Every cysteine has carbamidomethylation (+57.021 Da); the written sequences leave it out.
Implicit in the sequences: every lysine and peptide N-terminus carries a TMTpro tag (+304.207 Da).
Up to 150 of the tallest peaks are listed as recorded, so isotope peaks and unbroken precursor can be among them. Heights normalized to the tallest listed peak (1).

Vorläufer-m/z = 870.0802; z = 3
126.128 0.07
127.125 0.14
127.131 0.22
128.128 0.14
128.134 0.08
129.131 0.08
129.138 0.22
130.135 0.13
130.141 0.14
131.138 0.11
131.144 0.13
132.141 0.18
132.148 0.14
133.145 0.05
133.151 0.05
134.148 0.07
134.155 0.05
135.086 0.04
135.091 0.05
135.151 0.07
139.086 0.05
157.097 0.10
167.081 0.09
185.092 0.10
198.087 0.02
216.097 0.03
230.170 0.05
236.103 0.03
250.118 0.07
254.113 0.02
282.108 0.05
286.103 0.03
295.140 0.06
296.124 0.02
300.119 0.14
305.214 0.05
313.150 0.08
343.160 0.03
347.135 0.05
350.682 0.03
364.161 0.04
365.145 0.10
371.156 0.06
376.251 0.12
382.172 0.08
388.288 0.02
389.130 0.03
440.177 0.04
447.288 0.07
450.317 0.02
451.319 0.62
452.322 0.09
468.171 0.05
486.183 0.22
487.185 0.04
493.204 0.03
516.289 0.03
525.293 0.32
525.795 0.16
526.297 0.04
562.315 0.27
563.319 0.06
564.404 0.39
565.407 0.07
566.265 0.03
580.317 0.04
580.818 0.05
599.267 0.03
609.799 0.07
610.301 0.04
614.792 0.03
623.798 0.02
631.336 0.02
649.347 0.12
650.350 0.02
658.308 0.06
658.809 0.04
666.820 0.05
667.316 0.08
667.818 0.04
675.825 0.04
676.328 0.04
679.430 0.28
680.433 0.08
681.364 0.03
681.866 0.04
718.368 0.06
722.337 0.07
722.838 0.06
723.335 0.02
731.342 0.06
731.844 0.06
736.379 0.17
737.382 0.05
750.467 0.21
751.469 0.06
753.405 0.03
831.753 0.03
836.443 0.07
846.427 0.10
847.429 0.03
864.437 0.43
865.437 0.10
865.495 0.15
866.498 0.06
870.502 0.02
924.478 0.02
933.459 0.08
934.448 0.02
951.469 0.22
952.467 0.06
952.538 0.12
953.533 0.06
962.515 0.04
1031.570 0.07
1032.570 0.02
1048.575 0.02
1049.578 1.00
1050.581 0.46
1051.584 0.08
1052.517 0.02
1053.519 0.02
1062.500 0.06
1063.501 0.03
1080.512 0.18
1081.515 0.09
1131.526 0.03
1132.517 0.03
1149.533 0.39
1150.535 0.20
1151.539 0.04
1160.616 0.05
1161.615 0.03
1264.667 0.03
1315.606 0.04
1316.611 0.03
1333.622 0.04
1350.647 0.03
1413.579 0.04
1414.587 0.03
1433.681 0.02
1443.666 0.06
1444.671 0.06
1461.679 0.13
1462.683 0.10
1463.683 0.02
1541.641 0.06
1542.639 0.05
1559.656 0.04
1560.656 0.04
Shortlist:
#1 AADSSQSES[Phospho]PSQPSDADIK	0.99
Modifications: phosphorylation on S9 | Formula: C92[13C]14H173N24[15N]4O45P | Error: -0.4 ppm | Bonds covered: 16 of 18 | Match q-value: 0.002 | Peptide ends: one end was not made by the enzyme | Order not shown by the fragments: S11-Q12, P13-S14
Labelled peaks: 1049.578 is y7 | 451.319 is y1 | 1050.581 is y7 M+1 | 864.437 is b6 | 1149.533 is b9-H3PO4 | 564.404 is y2 | 525.293 is y7++ | 679.430 is y3 | 562.315 is b3 | 129.138 is reporter | 951.469 is b7 | 127.131 is reporter | 486.183 is int PSDAD | 750.467 is y4 | 1150.535 is b9-H3PO4 M+1 | 1080.512 is b8 | 132.141 is reporter | 736.379 is b5 | 525.795 is y7++ M+1 | 865.495 is y5 | 128.128 is reporter | 130.141 is reporter | 300.119 is int PSD | 132.148 is reporter | 127.125 is reporter | 1461.679 is b12-H3PO4 | 131.144 is reporter | 130.135 is reporter | 649.347 is b4 | 376.251 is b1 | 131.138 is reporter | 157.097 is int PS-CO | 846.427 is b6-H2O | 1462.683 is b12-H3PO4 M+1 | 865.437 is b6 M+1 | 185.092 is int PS | 167.081 is int PS-H2O | 1081.515 is b8 M+1 | 452.322 is y1 M+1 | 129.131 is reporter | 313.150 is int PSQ | 128.134 is reporter | 1051.584 is y7 M+2 | 680.433 is y3 M+1 | 933.459 is b7-H2O | 447.288 is b2 | 836.443 is a6 | 134.148 is reporter | 135.151 is reporter | 565.407 is y2 M+1 | 1031.570 is y7-H2O | 126.128 is reporter | 1541.641 is b12-H2O | 371.156 is int PSDA | 1062.500 is b8-H2O | 295.140 is int PSQ-H2O | 952.467 is b7 M+1 | 751.469 is y4 M+1 | 866.498 is y5 M+1 | 718.368 is b5-H2O | 563.319 is b3 M+1 | 133.151 is reporter | 134.155 is reporter | 305.214 is whole tag | 1542.639 is b12-H2O M+1 | 737.382 is b5 M+1 | 580.818 is y8-H2O++ M+1 | 282.108 is int PSD-H2O | 1160.616 is y8-NH3 | 133.145 is reporter | 580.317 is y8-H2O++ | 681.866 is y10++ M+1 | 1560.656 is b12 M+1 | 1151.539 is b9-H3PO4 M+2 | 1559.656 is b12 | 487.185 is int PSDAD M+1 | 1413.579 is b11-H2O | 526.297 is y7++ M+2 | 1333.622 is b11-H3PO4 | 389.130 is int SDAD | 1414.587 is b11-H2O M+1 | 599.267 is int PSDADI | 847.429 is b6-H2O M+1 | 516.289 is y7-H2O++ | 1161.615 is y8-NH3 M+1 | 216.097 is int SQ | 1264.667 is y9 | 681.364 is y10++ | 1063.501 is b8-H2O M+1 | 1052.517 is a8 | 1032.570 is y7-H2O M+1 | 934.448 is b7-NH3 | 631.336 is b4-H2O | 1053.519 is a8 M+1 | 198.087 is int SQ-H2O | 650.350 is b4 M+1 | 1463.683 is b12-H3PO4 M+2

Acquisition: Taxon: Homo sapiens. Experimental condition: run type: fraction series; extract: Fe-NTA phosphopeptide enrichment; fraction: 19. Digested with trypsin. Mass spectrometer Orbitrap Ascend, fragmentation HCD.